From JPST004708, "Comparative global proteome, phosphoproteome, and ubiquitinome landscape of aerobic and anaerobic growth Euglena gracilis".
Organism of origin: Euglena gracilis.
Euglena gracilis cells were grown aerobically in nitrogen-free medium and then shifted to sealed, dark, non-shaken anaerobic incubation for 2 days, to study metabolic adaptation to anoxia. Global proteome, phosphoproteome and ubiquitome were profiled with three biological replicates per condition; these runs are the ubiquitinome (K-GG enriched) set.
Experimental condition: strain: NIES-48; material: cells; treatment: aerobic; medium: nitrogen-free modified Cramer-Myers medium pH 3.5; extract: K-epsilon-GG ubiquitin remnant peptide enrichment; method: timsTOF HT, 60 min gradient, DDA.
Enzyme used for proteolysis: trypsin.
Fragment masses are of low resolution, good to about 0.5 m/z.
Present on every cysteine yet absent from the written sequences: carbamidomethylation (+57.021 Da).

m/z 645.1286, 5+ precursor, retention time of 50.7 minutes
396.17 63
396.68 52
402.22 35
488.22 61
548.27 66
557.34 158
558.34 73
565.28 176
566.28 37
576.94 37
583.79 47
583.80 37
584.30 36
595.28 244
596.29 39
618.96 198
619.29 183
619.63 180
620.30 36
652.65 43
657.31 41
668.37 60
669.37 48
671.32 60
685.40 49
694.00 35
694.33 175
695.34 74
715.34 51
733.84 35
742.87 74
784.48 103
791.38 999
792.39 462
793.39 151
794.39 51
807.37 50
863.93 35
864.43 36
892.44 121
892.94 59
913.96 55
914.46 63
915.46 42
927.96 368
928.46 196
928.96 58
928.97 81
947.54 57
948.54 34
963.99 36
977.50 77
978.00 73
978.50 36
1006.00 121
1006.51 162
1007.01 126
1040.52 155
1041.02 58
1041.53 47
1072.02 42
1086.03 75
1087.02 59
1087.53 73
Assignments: 402.22 [y3+], 565.28 [y4+], 566.28 [y4+ M+1], 619.29 [b16+++], 694.33 [y5+], 695.34 [y5+ M+1], 791.38 [y6+], 792.39 [y6+ M+1], 863.93 [b14++], 892.44 [b15++], 927.96 [b16++], 977.50 [b17++], 1006.51 [b18++], 1086.03 [b19++]
Plausible peptides:
1) YREAELIHGRWAMLGAVGCFLPEYLNR, probability 90%
PTMs: only the fixed ones | Calculated monoisotopic mass: 3220.6063 Da | Mass error: +0.1 ppm | Bonds covered: 10 of 26 | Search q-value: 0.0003 | Order not fixed by the main ion series: Y1-L14, F20-L21, L25-R27